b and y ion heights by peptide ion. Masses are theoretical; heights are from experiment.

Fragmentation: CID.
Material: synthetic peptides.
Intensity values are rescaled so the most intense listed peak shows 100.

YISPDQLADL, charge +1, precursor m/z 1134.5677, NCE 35
(364.187,1) (b3)
(431.250,1) (y4)
(461.239,1) (b4)
(559.309,6) (y5)
(576.266,3) (b5)
(674.336,1) (y6)
(704.325,14) (b6)
(771.388,84) (y7)
(817.409,30) (b7)
(858.420,100) (y8)
(888.446,39) (b8)
(971.504,1) (y9)
(1003.473,57) (b9)

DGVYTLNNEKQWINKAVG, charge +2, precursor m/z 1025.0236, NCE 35
(374.240,2) (y4)
(435.187,4) (b4)
(488.283,7) (y5)
(522.303,1) (y9++)
(536.235,3) (b5)
(567.775,1) (b10++)
(601.367,8) (y6)
(649.319,4) (b6)
(724.844,7) (b12++)
(757.410,4) (y13++)
(763.362,8) (b7)
(781.386,10) (b13++)
(787.446,21) (y7)
(807.934,8) (y14++)
(838.407,6) (b14++)
(877.405,5) (b8)
(889.465,11) (y15++)
(902.455,8) (b15++)
(915.505,10) (y8)
(937.973,62) (b16++)
(938.999,14) (y16++)
(967.510,53) (y17++)
(987.508,100) (b17++)
(1006.448,52) (b9)
(1043.600,6) (y9)
(1134.543,4) (b10)
(1172.642,2) (y10)
(1262.601,9) (b11)
(1286.685,5) (y11)
(1400.728,9) (y12)
(1448.680,9) (b12)
(1513.812,5) (y13)
(1561.765,19) (b13)
(1614.860,2) (y14)
(1675.807,5) (b14)
(1803.902,1) (b15)
(1876.992,1) (y16)

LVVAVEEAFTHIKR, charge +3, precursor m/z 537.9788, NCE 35
(175.119,1) (y1)
(213.160,7) (b2)
(277.182,1) (y4++)
(303.214,1) (y2)
(312.228,2) (b3)
(327.706,1) (y5++)
(383.265,1) (b4)
(401.240,1) (y6++)
(416.298,1) (y3)
(436.759,1) (y7++)
(482.334,1) (b5)
(501.280,2) (y8++)
(553.357,1) (y4)
(565.801,4) (y9++)
(611.376,1) (b6)
(615.336,8) (y10++)
(650.854,10) (y11++)
(654.405,1) (y5)
(655.361,1) (b12++)
(700.388,100) (y12++)
(719.409,1) (b13++)
(740.419,1) (b7)
(749.922,4) (y13++)
(801.473,1) (y6)
(811.456,1) (b8)
(872.510,1) (y7)
(958.524,1) (b9)
(1001.553,1) (y8)
(1059.572,1) (b10)
(1130.595,1) (y9)
(1196.631,1) (b11)
(1300.701,1) (y11)
(1309.715,1) (b12)

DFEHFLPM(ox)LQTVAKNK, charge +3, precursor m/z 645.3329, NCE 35
(195.129,1) (y3++)
(261.156,12) (y2)
(263.103,10) (b2)
(265.106,1) (b4++)
(280.182,1) (y5++)
(330.706,7) (y6++)
(338.640,3) (b5++)
(389.251,12) (y3)
(392.145,4) (b3)
(394.735,6) (y7++)
(395.182,6) (b6++)
(443.708,18) (b7++)
(451.277,9) (y8++)
(460.288,35) (y4)
(517.226,44) (b8++)
(529.204,21) (b4)
(559.356,38) (y5)
(573.321,84) (y10++)
(573.768,84) (b9++)
(629.863,51) (y11++)
(660.404,61) (y6)
(676.273,30) (b5)
(688.321,20) (b11++)
(703.397,61) (y12++)
(771.927,69) (y13++)
(773.374,15) (b13++)
(788.462,30) (y7)
(789.357,100) (b6)
(836.448,28) (y14++)
(837.421,14) (b14++)
(886.409,7) (b7)
(894.443,17) (b15++)
(901.547,26) (y8)
(909.982,2) (y15++)
(1033.445,24) (b8)
(1048.582,2) (y9)
(1145.635,5) (y10)
(1146.529,12) (b9)
(1258.719,2) (y11)
(1274.587,2) (b10)
(1375.635,1) (b11)
(1405.787,1) (y12)
(1474.703,1) (b12)
(1545.741,1) (b13)

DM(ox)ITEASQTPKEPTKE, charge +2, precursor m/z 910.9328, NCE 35
(263.070,3) (b2)
(276.155,4) (y2)
(376.154,6) (b3)
(377.203,3) (y3)
(465.251,1) (y8++)
(474.256,38) (y4)
(477.201,5) (b4)
(529.280,1) (y9++)
(603.298,7) (y5)
(606.244,6) (b5)
(674.308,1) (b12++)
(677.281,13) (b6)
(723.360,10) (y13++)
(731.393,5) (y6)
(764.313,13) (b7)
(773.359,3) (b14++)
(779.902,19) (y14++)
(828.446,100) (y7)
(837.406,9) (b15++)
(853.419,38) (y15++)
(892.372,15) (b8)
(929.494,38) (y8)
(993.419,29) (b9)
(1057.552,5) (y9)
(1090.472,1) (b10)
(1144.584,37) (y10)
(1215.622,28) (y11)
(1218.567,2) (b11)
(1344.664,19) (y12)
(1347.610,53) (b12)
(1444.662,1) (b13)
(1445.712,15) (y13)
(1545.710,3) (b14)
(1558.796,3) (y14)

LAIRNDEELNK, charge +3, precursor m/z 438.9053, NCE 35
(131.081,1) (y2++)
(147.113,1) (y1)
(185.128,13) (b2)
(227.660,1) (b4++)
(252.145,1) (y4++)
(261.156,1) (y2)
(284.682,1) (b5++)
(298.213,1) (b3)
(316.666,1) (y5++)
(342.195,2) (b6++)
(374.180,5) (y6++)
(374.240,5) (y3)
(406.717,6) (b7++)
(431.201,1) (y7++)
(454.314,1) (b4)
(471.238,3) (b8++)
(503.282,7) (y4)
(509.252,8) (y8++)
(527.780,1) (b9++)
(565.794,100) (y9++)
(568.357,1) (b5)
(584.801,1) (b10++)
(601.312,40) (y10++)
(632.325,2) (y5)
(683.383,1) (b6)
(747.352,1) (y6)
(812.426,1) (b7)
(861.395,1) (y7)
(941.469,1) (b8)
(1054.553,1) (b9)